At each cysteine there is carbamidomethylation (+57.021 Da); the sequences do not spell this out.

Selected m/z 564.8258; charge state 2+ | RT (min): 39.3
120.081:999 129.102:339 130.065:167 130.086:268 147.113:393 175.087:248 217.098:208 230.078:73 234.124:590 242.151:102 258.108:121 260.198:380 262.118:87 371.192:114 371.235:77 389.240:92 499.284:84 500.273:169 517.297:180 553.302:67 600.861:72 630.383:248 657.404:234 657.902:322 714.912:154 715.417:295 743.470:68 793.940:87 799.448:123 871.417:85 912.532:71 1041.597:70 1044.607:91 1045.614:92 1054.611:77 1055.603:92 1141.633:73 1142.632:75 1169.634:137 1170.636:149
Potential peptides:
- NDLWILNIK, fairly high, 90%
Modifications: none | Molecular formula: C53H85N13O14 | Monoisotopic mass: 1127.6339 Da | Share of listed intensity explained: 21% | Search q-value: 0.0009 | Precursor neutral mass: 1127.637 Da | Residues whose order the peaks leave open: N1-D2, L3-N7
Annotation:
129.102: y1-H2O
130.086: y1-NH3
147.113: y1
230.078: b2
260.198: y2
499.284: y8-NH3++
Probably co-isolated: NFDLRPGFIIQELK/3 at m/z 563.98, with b2 262.118, y3 389.240, y4 517.297, y5 630.383, y6 743.470, y9 1044.607

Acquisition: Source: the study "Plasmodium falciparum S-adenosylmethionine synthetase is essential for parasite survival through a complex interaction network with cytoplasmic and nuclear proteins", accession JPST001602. Conditions of this sample: organism: Plasmodium falciparum; strain: NF54; extract: streptavidin pull-down of biotinylated proteins; method: nanoLC-MS/MS Orbitrap Exploris 480 DDA positive mode. Protease used: trypsin. The peptide ions were fragmented by HCD.